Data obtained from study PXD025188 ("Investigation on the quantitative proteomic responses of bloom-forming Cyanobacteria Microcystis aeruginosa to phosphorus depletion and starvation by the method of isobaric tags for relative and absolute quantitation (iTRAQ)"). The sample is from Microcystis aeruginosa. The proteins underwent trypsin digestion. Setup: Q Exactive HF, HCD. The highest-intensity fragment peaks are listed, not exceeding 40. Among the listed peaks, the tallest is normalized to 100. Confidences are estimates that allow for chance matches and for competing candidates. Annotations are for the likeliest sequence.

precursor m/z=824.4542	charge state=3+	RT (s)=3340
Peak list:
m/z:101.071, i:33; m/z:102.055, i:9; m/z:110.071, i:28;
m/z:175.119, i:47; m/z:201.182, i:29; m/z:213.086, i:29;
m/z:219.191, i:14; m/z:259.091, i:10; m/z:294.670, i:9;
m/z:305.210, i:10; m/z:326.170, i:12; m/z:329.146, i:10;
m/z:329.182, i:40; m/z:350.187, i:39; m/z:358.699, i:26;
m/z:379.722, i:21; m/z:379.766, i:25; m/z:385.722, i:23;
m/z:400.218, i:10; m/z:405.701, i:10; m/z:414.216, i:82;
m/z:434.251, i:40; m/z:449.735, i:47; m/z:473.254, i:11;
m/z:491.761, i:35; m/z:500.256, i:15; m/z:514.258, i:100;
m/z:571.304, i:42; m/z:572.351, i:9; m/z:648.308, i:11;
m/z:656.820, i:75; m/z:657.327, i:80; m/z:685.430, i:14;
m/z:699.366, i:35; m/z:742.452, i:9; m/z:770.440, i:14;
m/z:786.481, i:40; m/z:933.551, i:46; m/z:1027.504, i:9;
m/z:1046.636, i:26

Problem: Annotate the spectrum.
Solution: 175.119 [y1 +R]; 572.351 [y5]; 685.430 [y6 +I]; 786.481 [y7 +T]; 933.551 [y8 +F]; 1046.636 [y9 +L]; 434.251 [b1 +[iTRAQ8plex]-E]; 571.304 [b2 +H]; 699.366 [b3 +Q]; 350.187 [b3²⁺]; 414.216 [b4²⁺ +Q]; 449.735 [b5²⁺ +A]; 1027.504 [b6 +E]; 514.258 [b6²⁺]; 656.820 [b9²⁺ +LGD]; 405.701 [b4-NH3²⁺]; 648.308 [b9-NH3²⁺]; 329.146 [int(QAE)]; 101.071 [Q immonium]; 102.055 [E immonium]; 110.071 [H immonium]; 305.210 [intact tag]; 657.327 [b9²⁺ M+1]

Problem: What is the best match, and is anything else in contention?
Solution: [iTRAQ8plex]-EHQQAELGDLLFTIVNLAR (prob. 99%)

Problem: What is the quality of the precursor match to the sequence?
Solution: The deviation from the calculated m/z of 824.4568 is -3.2 ppm.

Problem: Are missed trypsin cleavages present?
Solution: There are none.

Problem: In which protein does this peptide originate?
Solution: MazG protein homolog (MAE_48990, B0JVX8), residues 201 to 219.